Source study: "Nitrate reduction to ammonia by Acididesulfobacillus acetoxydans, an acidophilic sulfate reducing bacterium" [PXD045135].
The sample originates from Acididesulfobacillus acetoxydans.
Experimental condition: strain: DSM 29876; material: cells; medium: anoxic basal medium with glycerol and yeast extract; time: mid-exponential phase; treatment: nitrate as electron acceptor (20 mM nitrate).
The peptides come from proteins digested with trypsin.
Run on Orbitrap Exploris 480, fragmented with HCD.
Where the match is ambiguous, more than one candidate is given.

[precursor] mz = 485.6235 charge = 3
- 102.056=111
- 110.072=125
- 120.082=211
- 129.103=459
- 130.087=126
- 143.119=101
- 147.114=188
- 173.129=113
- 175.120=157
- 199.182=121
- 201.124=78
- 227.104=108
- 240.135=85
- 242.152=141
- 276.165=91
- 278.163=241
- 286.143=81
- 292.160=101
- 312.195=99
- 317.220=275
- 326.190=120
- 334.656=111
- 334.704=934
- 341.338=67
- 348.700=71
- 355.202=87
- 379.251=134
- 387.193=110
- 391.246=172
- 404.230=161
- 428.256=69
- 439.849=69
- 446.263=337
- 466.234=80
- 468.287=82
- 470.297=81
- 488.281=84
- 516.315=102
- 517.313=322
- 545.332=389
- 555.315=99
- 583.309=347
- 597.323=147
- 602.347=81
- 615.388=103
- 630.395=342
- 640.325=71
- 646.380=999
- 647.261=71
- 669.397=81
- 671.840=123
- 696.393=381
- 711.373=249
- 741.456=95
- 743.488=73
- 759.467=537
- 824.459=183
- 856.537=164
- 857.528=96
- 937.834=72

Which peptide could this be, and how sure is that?
  PEKEVILTVEGLK, secure, 99%

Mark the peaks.
- immonium E, 102.06
- y1-18, 129.10
- y1-17, 130.09
- y1, 147.11
- b2, 227.10
- internal VEG, 286.14
- b5^2, 292.16
- y3, 317.22
- b6^2, 348.70
- b3, 355.20
- y4-18, 428.26
- y4, 446.26
- b4-18, 466.23
- internal KEVI, 470.30
- y5, 545.33
- a5, 555.32
- b5, 583.31
- y6, 646.38
- b6, 696.39
- y7-18, 741.46
- y7, 759.47

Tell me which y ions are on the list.
y1, y3, y4, y5, y6 and y7.